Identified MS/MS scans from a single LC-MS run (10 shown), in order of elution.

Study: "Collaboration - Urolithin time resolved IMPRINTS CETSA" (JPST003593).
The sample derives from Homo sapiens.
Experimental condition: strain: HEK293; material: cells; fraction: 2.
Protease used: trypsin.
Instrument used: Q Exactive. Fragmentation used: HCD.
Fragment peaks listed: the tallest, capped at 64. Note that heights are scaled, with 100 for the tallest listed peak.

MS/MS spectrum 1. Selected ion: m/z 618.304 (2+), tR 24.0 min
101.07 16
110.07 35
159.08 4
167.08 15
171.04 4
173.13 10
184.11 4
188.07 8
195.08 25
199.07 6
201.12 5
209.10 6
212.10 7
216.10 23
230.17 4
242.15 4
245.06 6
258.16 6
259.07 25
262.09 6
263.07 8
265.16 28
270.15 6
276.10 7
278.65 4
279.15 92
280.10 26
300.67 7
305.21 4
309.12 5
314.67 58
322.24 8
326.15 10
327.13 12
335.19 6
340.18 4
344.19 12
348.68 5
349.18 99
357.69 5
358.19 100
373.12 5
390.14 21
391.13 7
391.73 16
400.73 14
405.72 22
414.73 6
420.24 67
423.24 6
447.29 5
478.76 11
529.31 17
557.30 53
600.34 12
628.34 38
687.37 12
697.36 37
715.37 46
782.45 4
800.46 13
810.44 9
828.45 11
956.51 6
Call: (tmtpro)-DHASIQM(ox)N - near certain
Explained peaks: imm(Q) at 101.07; imm(H) at 110.07; AS internal at 159.08; SI-CO internal at 173.13; SI internal at 201.12; HA internal at 209.10; y2-CH4SO at 216.10; IQ internal at 242.15; y2-H2O at 262.09; y2-NH3 at 263.07; QM(ox) internal at 276.10; y2 at 280.10; whole tag at 305.21; b4-H2O^2+ at 349.18; b4^2+ at 358.19; y3-H2O at 390.14; y3-NH3 at 391.13; b5-H2O^2+ at 405.72; b5^2+ at 414.73; b1 at 420.24; b6^2+ at 478.76; a2 at 529.31; b2 at 557.30; a3 at 600.34; b3 at 628.34; a4 at 687.37; b4-H2O at 697.36; b4 at 715.37; a5 at 800.46; b5-H2O at 810.44; b5 at 828.45; b6 at 956.51

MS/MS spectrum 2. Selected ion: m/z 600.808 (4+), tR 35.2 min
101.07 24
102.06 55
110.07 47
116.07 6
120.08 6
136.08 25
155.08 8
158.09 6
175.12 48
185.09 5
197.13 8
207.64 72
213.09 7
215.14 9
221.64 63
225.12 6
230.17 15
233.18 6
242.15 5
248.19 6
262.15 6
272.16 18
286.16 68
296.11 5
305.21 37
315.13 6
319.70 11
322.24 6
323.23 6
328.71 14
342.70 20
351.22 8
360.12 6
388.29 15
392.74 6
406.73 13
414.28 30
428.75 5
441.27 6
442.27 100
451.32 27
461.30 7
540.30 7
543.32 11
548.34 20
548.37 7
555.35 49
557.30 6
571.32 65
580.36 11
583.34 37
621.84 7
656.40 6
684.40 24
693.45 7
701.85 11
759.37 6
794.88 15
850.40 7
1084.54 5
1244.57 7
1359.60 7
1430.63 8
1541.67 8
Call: (tmtpro)-HELQAN(deam)C(cam)YEEVK(tmtpro)DR - near certain
Explained peaks: imm(Q) at 101.07; imm(E) at 102.06; imm(H) at 110.07; imm(Y) at 136.08; y1-NH3 at 158.09; y1 at 175.12; b1^2+ at 221.64; LQ internal at 242.15; b2^2+ at 286.16; whole tag at 305.21; QAN(deam) internal at 315.13; b3^2+ at 342.70; b4^2+ at 406.73; a1 at 414.28; b1 at 442.27; y6^2+ at 540.30; a2 at 543.32; K(tmtpro)D internal at 548.34; b2 at 571.32; y7^2+ at 621.84; a3 at 656.40; b3 at 684.40; y8^2+ at 701.85; y9^2+ at 759.37; y10^2+ at 794.88; y11-NH3^2+ at 850.40

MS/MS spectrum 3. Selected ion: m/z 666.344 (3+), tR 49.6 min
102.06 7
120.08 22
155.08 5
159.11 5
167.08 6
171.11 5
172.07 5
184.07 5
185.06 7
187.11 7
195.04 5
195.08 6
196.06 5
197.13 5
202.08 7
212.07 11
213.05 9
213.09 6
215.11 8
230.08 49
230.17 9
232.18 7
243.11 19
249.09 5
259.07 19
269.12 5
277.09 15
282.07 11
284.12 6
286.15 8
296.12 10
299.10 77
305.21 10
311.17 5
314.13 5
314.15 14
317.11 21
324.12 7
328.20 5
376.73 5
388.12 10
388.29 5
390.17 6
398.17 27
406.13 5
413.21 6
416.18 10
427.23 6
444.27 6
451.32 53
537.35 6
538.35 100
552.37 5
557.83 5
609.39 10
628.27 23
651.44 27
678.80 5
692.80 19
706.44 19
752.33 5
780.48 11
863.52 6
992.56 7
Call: NDSVVAGGGAIEM(ox)ELSK(tmtpro) - very likely
Explained peaks: imm(E) at 102.06; SV-CO internal at 159.11; VA internal at 171.11; GGG internal at 172.07; SV internal at 187.11; a2 at 202.08; b2-H2O at 212.07; b2-NH3 at 213.05; b2 at 230.08; AGGG internal at 243.11; EM(ox)-CO internal at 249.09; EM(ox)-H2O internal at 259.07; EM(ox) internal at 277.09; b3-H2O at 299.10; whole tag at 305.21; b3 at 317.11; EM(ox)E-H2O internal at 388.12; IEM(ox) internal at 390.17; b4-H2O at 398.17; EM(ox)E internal at 406.13; b4 at 416.18; y1 at 451.32; y2 at 538.35; y3 at 651.44; y4 at 780.48; y5-CH4SO at 863.52; y6-CH4SO at 992.56

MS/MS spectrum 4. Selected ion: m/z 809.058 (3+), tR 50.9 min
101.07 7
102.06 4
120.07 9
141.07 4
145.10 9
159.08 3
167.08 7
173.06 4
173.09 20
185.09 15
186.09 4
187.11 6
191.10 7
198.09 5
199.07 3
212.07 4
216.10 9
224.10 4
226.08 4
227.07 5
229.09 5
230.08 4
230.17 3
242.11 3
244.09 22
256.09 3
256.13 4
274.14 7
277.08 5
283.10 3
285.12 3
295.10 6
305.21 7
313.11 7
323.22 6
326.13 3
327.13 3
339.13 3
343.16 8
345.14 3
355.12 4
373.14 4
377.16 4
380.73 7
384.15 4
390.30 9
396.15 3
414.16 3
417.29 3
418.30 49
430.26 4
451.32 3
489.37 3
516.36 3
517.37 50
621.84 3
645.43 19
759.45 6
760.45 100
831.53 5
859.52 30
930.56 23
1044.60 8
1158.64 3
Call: (tmtpro)-LVQDVANNTNEEAGDGTTTAT - near certain
Explained peaks: imm(Q) at 101.07; y1-H2O at 102.06; y1 at 120.07; GT-H2O internal at 141.07; GT internal at 159.08; GD internal at 173.06; y2-H2O at 173.09; AN internal at 186.09; y2 at 191.10; NT-H2O internal at 198.09; NT internal at 216.10; NN internal at 229.09; GDG internal at 230.08; QD internal at 244.09; y3-H2O at 274.14; whole tag at 305.21; TNE-H2O internal at 327.13; VQD internal at 343.16; TNE internal at 345.14; NEE-H2O internal at 355.12; NEE internal at 373.14; a1 at 390.30; b1 at 418.30; a2 at 489.37; b2 at 517.37; b3 at 645.43; b4 at 760.45; a5 at 831.53; b5 at 859.52; b6 at 930.56; b7 at 1044.60; b8 at 1158.64

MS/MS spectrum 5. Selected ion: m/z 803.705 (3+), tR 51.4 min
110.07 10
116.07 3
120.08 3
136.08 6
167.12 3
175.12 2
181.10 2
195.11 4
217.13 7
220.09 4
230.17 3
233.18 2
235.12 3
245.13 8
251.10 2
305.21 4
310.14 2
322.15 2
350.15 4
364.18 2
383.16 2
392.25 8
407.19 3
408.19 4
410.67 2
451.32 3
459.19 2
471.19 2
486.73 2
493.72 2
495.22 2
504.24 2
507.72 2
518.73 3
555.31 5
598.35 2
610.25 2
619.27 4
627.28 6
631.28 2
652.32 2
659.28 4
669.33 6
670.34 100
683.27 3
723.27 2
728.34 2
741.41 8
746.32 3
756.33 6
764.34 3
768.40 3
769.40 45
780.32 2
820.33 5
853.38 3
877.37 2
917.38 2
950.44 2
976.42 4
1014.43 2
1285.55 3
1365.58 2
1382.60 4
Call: (tmtpro)-SYDVPPPPM(ox)EPDHPFYSN - near certain
Explained peaks: imm(H) at 110.07; imm(F) at 120.08; imm(Y) at 136.08; PP-CO internal at 167.12; PP internal at 195.11; PF-CO internal at 217.13; y2 at 220.09; HP internal at 235.12; PF internal at 245.13; YS internal at 251.10; whole tag at 305.21; PDH internal at 350.15; y3 at 383.16; b1 at 392.25; PFY internal at 408.19; PPM(ox)E internal at 471.19; PFYS internal at 495.22; b2 at 555.31; y5-NH3 at 610.25; y5 at 627.28; b3-H2O at 652.32; b3 at 670.34; PPM(ox)EPD internal at 683.27; PM(ox)EPDH internal at 723.27; a4 at 741.41; y6-H2O at 746.32; y6 at 764.34; b4 at 769.40; y8 at 976.42; y11-CH4SO at 1285.55; y12-CH4SO at 1382.60

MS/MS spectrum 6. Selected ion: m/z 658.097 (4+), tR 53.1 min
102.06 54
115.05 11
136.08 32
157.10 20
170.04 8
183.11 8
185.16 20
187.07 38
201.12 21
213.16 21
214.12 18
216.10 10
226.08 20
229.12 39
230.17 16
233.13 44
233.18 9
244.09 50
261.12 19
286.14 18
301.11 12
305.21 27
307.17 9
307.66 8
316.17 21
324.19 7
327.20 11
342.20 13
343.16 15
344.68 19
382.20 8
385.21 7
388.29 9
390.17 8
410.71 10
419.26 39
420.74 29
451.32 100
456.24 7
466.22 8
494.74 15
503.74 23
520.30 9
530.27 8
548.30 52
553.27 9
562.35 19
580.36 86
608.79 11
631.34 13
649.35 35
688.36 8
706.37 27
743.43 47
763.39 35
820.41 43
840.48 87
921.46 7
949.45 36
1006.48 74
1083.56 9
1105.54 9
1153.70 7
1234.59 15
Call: (tmtpro)-NETGGGEGVEVLVNEPYEK(tmtpro) via the M+1 peak - near certain
Explained peaks: imm(E) at 102.06; GG internal at 115.05; imm(Y) at 136.08; GV internal at 157.10; VL-CO internal at 185.16; GE internal at 187.07; VE-CO internal at 201.12; VL internal at 213.16; VN internal at 214.12; TGG internal at 216.10; NE-H2O internal at 226.08; VE internal at 229.12; PY-CO internal at 233.13; NE internal at 244.09; PY internal at 261.12; EGV internal at 286.14; GGGE internal at 301.11; whole tag at 305.21; EVL-H2O internal at 324.19; LVN internal at 327.20; EVL internal at 342.20; VNE internal at 343.16; GVEV internal at 385.21; EPY internal at 390.17; b1 at 419.26; y4^2+ at 420.74; y1 at 451.32; LVNE internal at 456.24; a2 at 520.30; b2 at 548.30; y2-H2O at 562.35; y2 at 580.36; b3-H2O at 631.34; b3 at 649.35; b4-H2O at 688.36; b4 at 706.37; y3 at 743.43; b5 at 763.39; b6 at 820.41; y4 at 840.48; a7 at 921.46; b7 at 949.45; b8 at 1006.48; y6 at 1083.56; b9 at 1105.54; b10 at 1234.59

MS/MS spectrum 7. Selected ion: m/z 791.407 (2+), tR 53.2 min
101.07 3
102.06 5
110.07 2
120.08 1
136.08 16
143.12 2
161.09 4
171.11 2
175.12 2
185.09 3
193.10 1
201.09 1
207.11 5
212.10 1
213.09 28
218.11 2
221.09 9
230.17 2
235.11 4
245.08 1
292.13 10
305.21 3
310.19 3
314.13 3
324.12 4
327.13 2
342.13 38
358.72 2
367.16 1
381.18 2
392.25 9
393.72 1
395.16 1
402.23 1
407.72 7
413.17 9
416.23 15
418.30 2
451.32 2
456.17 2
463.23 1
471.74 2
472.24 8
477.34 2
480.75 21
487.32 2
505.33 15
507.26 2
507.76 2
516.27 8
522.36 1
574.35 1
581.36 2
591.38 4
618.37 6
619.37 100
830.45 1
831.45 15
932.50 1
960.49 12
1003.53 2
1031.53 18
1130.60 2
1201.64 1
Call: (tmtpro)-SINPDEAVAYGAA - near certain
Explained peaks: imm(E) at 102.06; imm(Y) at 136.08; AV-CO internal at 143.12; y2 at 161.09; AV internal at 171.11; PD-CO internal at 185.09; YG-CO internal at 193.10; EA internal at 201.09; AY-CO internal at 207.11; NP internal at 212.10; PD internal at 213.09; y3 at 218.11; YG internal at 221.09; AY internal at 235.11; DE internal at 245.08; AYG internal at 292.13; whole tag at 305.21; PDE-H2O internal at 324.12; NPD internal at 327.13; PDE internal at 342.13; y4 at 381.18; b1 at 392.25; PDEA internal at 413.17; NPDE internal at 456.17; a2 at 477.34; b2-H2O at 487.32; b2 at 505.33; a3 at 591.38; b3 at 619.37; b5 at 831.45; a6 at 932.50; b6 at 960.49; a7 at 1003.53; b7 at 1031.53; b8 at 1130.60; b9 at 1201.64

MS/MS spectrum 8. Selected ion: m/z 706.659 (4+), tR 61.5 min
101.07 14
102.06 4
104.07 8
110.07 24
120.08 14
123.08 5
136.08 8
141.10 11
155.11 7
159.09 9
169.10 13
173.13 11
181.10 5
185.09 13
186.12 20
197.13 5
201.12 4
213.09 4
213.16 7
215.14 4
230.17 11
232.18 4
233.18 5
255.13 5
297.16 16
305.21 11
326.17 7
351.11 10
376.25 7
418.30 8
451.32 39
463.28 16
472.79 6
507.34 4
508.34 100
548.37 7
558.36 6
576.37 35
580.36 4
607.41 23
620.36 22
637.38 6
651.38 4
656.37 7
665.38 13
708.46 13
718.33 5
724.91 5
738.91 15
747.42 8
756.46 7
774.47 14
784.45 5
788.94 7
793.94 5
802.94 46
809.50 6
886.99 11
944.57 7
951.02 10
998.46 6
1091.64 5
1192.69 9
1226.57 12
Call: (tmtpro)-ASLPTLGFTHFQPAQLTTVGK(tmtpro) via the M+1 peak - near certain
Explained peaks: imm(Q) at 101.07; imm(H) at 110.07; imm(F) at 120.08; PA-CO internal at 141.10; PA internal at 169.10; SL-CO internal at 173.13; TL-H2O internal at 197.13; SL internal at 201.12; TL internal at 215.14; QPA internal at 297.16; whole tag at 305.21; b1 at 376.25; y1 at 451.32; b2 at 463.28; y2 at 508.34; a3 at 548.37; b3-H2O at 558.36; b3 at 576.37; y3 at 607.41; b10-H2O^2+ at 656.37; b10^2+ at 665.38; y4 at 708.46; b11^2+ at 738.91; b5-H2O at 756.46; b5 at 774.47; b12-H2O^2+ at 793.94; b12^2+ at 802.94; y5 at 809.50; b14^2+ at 886.99; b7 at 944.57; b15^2+ at 951.02; b8 at 1091.64; b9 at 1192.69

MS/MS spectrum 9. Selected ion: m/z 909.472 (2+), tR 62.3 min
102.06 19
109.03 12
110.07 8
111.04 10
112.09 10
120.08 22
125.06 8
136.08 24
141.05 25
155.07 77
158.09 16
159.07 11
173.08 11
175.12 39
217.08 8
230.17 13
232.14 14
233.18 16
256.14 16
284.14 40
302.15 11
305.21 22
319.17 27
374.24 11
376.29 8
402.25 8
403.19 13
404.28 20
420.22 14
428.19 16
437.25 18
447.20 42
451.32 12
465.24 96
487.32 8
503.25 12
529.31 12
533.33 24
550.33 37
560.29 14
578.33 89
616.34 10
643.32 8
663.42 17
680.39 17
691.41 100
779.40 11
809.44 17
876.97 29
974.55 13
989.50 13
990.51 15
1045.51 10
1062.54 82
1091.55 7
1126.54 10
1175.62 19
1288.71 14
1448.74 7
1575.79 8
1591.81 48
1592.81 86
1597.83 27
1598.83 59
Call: (tmtpro)-C(cam)IIPWYIM(ox)TSGR via the M+1 peak - near certain
Explained peaks: imm(R-NH3) at 112.09; imm(Y) at 136.08; y1-NH3 at 158.09; y1 at 175.12; y2 at 232.14; y3-NH3 at 302.15; whole tag at 305.21; y3 at 319.17; y4-NH3 at 403.19; y4 at 420.22; a1 at 437.25; PWY internal at 447.20; b1 at 465.24; y5-CH4SO at 503.25; a2 at 550.33; IPWY internal at 560.29; b2 at 578.33; y6-CH4SO at 616.34; a3 at 663.42; b3 at 691.41; y7-CH4SO at 779.40; precursor-CH4SO^2+ at 876.97; b5 at 974.55; y9-CH4SO at 1062.54; y9 at 1126.54; y10-CH4SO at 1175.62; y11-CH4SO at 1288.71

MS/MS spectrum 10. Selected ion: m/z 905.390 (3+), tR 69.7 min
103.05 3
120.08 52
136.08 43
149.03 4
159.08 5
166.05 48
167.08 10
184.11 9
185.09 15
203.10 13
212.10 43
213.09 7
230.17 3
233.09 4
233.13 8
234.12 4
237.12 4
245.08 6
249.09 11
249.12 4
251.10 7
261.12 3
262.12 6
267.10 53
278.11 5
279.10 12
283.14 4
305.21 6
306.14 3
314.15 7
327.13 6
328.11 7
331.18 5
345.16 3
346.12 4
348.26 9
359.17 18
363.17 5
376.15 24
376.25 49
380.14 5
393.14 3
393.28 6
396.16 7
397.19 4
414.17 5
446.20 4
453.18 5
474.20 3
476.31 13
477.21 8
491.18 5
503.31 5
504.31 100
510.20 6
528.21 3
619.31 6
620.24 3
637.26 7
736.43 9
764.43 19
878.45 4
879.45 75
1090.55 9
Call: (tmtpro)-AQPYDPNFYDETYDYGGFTM(ox) - very likely
Explained peaks: imm(F) at 120.08; imm(Y) at 136.08; y1 at 166.05; PN-CO internal at 184.11; DP-CO internal at 185.09; y2-CH4SO at 203.10; PN internal at 212.10; DP internal at 213.09; PY-CO internal at 233.13; NF-CO internal at 234.12; DE internal at 245.08; y2-H2O at 249.09; FT internal at 249.12; YD-CO internal at 251.10; PY internal at 261.12; NF internal at 262.12; y2 at 267.10; YGG internal at 278.11; YD internal at 279.10; whole tag at 305.21; GFT internal at 306.14; DPN internal at 327.13; DET-H2O internal at 328.11; DET internal at 346.12; a1 at 348.26; PNF internal at 359.17; GGFT internal at 363.17; PYD internal at 376.15; b1 at 376.25; TYD internal at 380.14; DYGG internal at 393.14; y3-H2O at 396.16; y3 at 414.17; y4-H2O at 453.18; DPNF internal at 474.20; a2 at 476.31; b2 at 504.31; y5-H2O at 510.20; y5 at 528.21; PNFYD internal at 637.26; a4 at 736.43; b4 at 764.43; b5 at 879.45; b7 at 1090.55